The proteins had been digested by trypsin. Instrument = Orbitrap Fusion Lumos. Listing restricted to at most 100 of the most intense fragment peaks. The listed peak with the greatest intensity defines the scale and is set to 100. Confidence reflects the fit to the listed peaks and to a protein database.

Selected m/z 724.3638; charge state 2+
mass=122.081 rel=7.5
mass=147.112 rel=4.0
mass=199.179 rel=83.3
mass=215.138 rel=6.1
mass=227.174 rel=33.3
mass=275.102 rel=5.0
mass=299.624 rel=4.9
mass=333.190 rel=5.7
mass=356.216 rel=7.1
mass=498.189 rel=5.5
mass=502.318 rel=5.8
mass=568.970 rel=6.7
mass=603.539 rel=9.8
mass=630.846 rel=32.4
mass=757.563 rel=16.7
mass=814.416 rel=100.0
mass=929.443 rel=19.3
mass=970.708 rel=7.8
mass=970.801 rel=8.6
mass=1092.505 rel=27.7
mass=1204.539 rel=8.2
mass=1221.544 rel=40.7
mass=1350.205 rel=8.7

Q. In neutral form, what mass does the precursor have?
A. In daltons, 1446.713, from (m/z − 1.00728) × 2.

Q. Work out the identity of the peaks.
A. 814.416 = y7 | 199.179 = a2 | 1221.544 = y10 | 227.174 = b2 | 1092.505 = y9 | 929.443 = y8 | 356.216 = b3 | 333.190 = y2 | 147.112 = y1

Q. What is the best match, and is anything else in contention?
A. LIEYDPNNGVWK - near certain

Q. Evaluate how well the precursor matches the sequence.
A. Since the calculated m/z is 724.3644, the error works out to -0.9 ppm.